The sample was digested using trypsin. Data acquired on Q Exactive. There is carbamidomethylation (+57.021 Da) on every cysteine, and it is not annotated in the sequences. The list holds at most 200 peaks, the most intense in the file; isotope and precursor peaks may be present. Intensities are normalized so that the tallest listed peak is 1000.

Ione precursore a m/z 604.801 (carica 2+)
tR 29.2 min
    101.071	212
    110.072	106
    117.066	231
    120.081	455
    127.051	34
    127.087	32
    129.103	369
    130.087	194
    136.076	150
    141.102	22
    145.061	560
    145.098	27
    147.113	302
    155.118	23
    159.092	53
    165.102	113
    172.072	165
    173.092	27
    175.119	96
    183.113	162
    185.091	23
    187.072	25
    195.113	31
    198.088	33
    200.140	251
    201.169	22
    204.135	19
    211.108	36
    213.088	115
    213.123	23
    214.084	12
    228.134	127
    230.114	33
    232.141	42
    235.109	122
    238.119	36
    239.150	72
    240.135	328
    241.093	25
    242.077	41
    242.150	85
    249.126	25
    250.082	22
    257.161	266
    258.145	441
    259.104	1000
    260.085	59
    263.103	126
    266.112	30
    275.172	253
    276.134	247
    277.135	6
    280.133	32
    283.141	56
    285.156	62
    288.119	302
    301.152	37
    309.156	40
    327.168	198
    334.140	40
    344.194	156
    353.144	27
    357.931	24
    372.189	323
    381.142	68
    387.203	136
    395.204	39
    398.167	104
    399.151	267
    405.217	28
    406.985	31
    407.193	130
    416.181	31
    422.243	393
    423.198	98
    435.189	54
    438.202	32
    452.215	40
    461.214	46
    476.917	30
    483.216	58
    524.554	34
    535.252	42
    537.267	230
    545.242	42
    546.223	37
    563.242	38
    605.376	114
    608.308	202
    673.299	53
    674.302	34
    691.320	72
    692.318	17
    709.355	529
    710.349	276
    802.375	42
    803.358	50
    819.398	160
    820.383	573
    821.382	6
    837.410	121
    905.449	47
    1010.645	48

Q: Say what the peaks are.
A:
  101.071 imm Q
  117.066 a2
  120.081 imm F
  127.051 b2-H2O
  129.103 y1-H2O
  130.087 y1-NH3
  145.061 b2
  145.098 internal TA-CO
  147.113 y1
  172.072 internal GN
  173.092 internal TA
  187.072 internal AD
  200.140 internal NL-CO
  228.134 internal NL
  230.114 internal QT
  235.109 internal DF-CO
  241.093 b3-H2O
  242.077 b3-NH3
  242.150 internal LQ
  257.161 y2-H2O
  258.145 y2-NH3
  259.104 b3
  263.103 internal DF
  275.172 y2
  276.134 internal FQ
  277.135 internal FQ isotope
  283.141 internal QTA-H2O
  285.156 internal GNL
  288.119 internal TAD
  301.152 internal QTA
  334.140 internal ADF
  344.194 a4
  372.189 b4
  405.217 y3-NH3
  416.181 internal QTAD
  422.243 y3
  435.189 internal TADF
  483.216 b5-NH3
  537.267 y4
  608.308 y5
  709.355 y6
  819.398 y7-H2O
  820.383 y7-NH3
  821.382 y7-NH3 isotope
  837.410 y7

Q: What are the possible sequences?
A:
* SGNLQTADFQK	99%